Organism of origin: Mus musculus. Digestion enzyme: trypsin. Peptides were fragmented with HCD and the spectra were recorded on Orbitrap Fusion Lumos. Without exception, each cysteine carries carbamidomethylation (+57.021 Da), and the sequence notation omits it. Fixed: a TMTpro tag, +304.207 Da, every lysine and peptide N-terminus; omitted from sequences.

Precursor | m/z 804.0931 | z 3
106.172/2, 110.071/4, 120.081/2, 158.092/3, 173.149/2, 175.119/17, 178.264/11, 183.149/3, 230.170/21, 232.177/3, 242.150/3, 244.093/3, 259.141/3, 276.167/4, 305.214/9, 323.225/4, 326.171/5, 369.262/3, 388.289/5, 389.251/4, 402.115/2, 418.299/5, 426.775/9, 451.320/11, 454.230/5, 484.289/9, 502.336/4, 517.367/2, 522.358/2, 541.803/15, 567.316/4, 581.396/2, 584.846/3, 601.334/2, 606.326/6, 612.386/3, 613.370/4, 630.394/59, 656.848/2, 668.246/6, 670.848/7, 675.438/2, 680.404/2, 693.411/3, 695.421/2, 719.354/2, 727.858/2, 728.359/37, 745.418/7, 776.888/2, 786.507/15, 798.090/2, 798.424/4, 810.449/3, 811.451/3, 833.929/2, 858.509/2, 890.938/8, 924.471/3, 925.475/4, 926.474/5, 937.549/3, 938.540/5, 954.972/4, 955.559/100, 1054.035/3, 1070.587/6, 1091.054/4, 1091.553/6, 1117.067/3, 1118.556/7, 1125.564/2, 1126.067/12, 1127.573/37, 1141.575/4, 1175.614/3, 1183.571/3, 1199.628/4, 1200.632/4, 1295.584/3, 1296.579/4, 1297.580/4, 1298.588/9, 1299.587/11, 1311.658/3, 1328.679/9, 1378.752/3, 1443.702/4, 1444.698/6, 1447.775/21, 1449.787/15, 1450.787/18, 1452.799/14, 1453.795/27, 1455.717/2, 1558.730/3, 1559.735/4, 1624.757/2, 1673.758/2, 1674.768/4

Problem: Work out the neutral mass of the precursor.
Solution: By the relation M = (m/z − 1.00728) × 3, M is 2409.257 Da.

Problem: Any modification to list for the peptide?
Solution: No modification to report.

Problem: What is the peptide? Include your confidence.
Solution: KDDDEEDPLDQLITR
Chance of being right: 0.99
Close rivals: none in contention

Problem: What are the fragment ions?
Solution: [(158.092, "y1-NH3+"), (175.119, "y1+"), (242.150, "int QL"), (244.093, "int DQ"), (259.141, "y2-NH3+"), (276.167, "y2+"), (305.214, "cleaved tag"), (326.171, "int DPL"), (369.262, "b1++"), (389.251, "y3+"), (426.775, "b2++"), (454.230, "int PLDQ"), (484.289, "b3++"), (502.336, "y4+"), (541.803, "b4++"), (567.316, "int PLDQL"), (606.326, "b5++"), (612.386, "y5-H2O+"), (613.370, "y5-NH3+"), (630.394, "y5+"), (670.848, "b6++"), (719.354, "b7-H2O++"), (728.359, "b7++"), (745.418, "y6+"), (776.888, "b8++"), (798.090, "precursor-H2O+++"), (798.424, "precursor-NH3+++"), (858.509, "y7+"), (890.938, "b10++"), (937.549, "y8-H2O+"), (938.540, "y8-NH3+"), (954.972, "b11++"), (955.559, "y8+"), (1070.587, "y9+"), (1199.628, "y10+"), (1200.632, "y10+ 13C"), (1311.658, "y11-NH3+"), (1328.679, "y11+"), (1443.702, "y12+"), (1444.698, "y12+ 13C"), (1455.717, "b7+"), (1558.730, "y13+"), (1559.735, "y13+ 13C"), (1673.758, "y14+"), (1674.768, "y14+ 13C")]

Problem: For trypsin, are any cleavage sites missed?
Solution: 1, namely after K1.

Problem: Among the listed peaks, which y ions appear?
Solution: y1, y2, y3, y4, y5, y6, y7, y8, y9, y10, y11, y12, y13 and y14.

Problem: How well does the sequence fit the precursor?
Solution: A theoretical m/z of 804.0913 puts the error at +2.2 ppm.

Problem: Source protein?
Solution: Cytochrome c oxidase assembly factor 4 homolog, mitochondrial (COA4, Q8BT51), residues 17 to 31.